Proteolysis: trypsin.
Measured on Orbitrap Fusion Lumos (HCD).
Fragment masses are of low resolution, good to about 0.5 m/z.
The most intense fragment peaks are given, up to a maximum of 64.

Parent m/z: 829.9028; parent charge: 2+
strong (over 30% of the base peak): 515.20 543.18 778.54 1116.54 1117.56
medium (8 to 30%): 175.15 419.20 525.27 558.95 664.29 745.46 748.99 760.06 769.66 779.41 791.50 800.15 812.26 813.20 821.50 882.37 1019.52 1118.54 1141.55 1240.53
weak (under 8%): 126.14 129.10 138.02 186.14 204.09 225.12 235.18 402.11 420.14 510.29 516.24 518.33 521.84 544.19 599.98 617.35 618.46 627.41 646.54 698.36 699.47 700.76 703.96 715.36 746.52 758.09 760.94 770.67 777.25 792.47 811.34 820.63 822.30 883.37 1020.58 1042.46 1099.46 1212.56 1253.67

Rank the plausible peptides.
1. SGSCAHPHHQVVPFR (99%)

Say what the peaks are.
{"175.15": "y1+", "204.09": "a3+", "402.11": "y3-NH3+", "419.20": "y3+", "420.14": "y3+ isotope", "510.29": "y8++", "515.20": "a6+", "518.33": "y4+", "525.27": "b6-H2O+", "543.18": "b6+", "544.19": "b6+ isotope", "558.95": "y9++", "617.35": "y5+", "627.41": "y10++", "745.46": "y6+", "746.52": "y6+ isotope", "748.99": "y13-H2O++", "758.09": "y13++", "777.25": "b8+", "882.37": "y7+", "883.37": "y7+ isotope", "1019.52": "y8+", "1020.58": "y8+ isotope", "1042.46": "b10+", "1099.46": "y9-NH3+", "1116.54": "y9+", "1117.56": "y9+ isotope", "1141.55": "b11+", "1212.56": "a12+", "1240.53": "b12+", "1253.67": "y10+"}

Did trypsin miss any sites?
Missed cleavages: none.